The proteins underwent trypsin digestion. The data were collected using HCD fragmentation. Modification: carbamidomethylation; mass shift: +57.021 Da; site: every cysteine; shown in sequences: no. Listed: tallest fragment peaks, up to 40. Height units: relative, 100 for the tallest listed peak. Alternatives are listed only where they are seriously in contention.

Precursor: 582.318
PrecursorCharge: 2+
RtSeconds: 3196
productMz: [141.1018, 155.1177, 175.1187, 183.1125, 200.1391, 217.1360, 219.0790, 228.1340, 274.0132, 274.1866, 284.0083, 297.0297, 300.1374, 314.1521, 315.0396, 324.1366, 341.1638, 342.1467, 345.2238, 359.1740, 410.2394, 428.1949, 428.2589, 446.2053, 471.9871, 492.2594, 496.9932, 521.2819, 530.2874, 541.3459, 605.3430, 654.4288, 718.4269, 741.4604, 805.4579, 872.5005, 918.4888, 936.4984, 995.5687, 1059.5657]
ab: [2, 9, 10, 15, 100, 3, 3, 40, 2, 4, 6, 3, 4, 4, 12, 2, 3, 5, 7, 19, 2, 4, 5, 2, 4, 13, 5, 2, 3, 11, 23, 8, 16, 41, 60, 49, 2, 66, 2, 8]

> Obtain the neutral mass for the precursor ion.
Multiplying (m/z − 1.00728) by 2 gives a neutral mass of 1162.621 Da.

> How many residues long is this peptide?
Length: 10 residues.

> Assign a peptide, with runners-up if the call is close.
#1 NLMSLLM[Oxidation]AVR (0.99)

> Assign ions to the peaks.
* 200.1391 = a2+
* 936.4984 = y8+
* 805.4579 = y7+
* 872.5005 = y8-CH4SO+
* 741.4604 = y7-CH4SO+
* 228.1340 = b2+
* 605.3430 = y5+
* 359.1740 = b3+
* 718.4269 = y6+
* 492.2594 = y4+
* 541.3459 = y5-CH4SO+
* 175.1187 = y1+
* 654.4288 = y6-CH4SO+
* 345.2238 = y3+
* 342.1467 = b3-NH3+
* 428.2589 = y4-CH4SO+
* 274.1866 = y2+
* 428.1949 = b4-H2O+
* 341.1638 = b3-H2O+
* 219.0790 = MS internal
* 918.4888 = y8-H2O+
* 446.2053 = b4+

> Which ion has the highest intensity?
You are looking at a2+ at m/z 200.1391, which corresponds to the first 2 residues (NL), charge 1+, minus CO.